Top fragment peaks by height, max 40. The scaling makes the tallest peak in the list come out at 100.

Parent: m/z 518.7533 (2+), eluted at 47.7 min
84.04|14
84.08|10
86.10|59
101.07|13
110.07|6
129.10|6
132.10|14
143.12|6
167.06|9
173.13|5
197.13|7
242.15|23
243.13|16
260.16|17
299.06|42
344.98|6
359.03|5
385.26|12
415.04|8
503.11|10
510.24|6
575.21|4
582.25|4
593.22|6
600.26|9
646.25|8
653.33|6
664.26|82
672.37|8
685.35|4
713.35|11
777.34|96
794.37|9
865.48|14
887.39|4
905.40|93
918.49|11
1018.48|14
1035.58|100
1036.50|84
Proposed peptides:
#1 KM[Oxidation]DDSALQL 0.99
Mods: oxidation on M2 | Elemental formula: C42H73N11O17S | Bonds covered: 4 of 8 | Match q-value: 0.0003 | Source protein: Sorting nexin-18 (SNX18, Q96RF0) | Species: Homo sapiens | Precursor neutral mass: 1035.492 Da | Residues whose order the peaks leave open: K1-S5
Peak labels:
m/z 132.10: y1
m/z 260.16: y2
m/z 593.22: b5
m/z 664.26: b6
m/z 777.34: b7
m/z 905.40: b8
m/z 242.15: y2-18
m/z 243.13: y2-17
m/z 575.21: b5-18
m/z 600.26: b6-64
m/z 646.25: b6-18
m/z 713.35: b7-64
m/z 887.39: b8-18
m/z 510.24: p-17^2
m/z 1036.50: p
m/z 84.04: imm(Q-17)
m/z 84.08: imm(K-17)
m/z 86.10: imm(L/I)
m/z 101.07: imm(Q)

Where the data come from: The sample was sourced from Homo sapiens. The sample: run type: fraction series; strain: SK-N-MC expressing HLA-A*02:01; material: cells; health: Ewing sarcoma; treatment: untreated; extract: HLA class I peptides (bb7.2 immunoprecipitation); fraction: 10. Note that the peptides were measured with no protease digestion. Instrument: Orbitrap Fusion.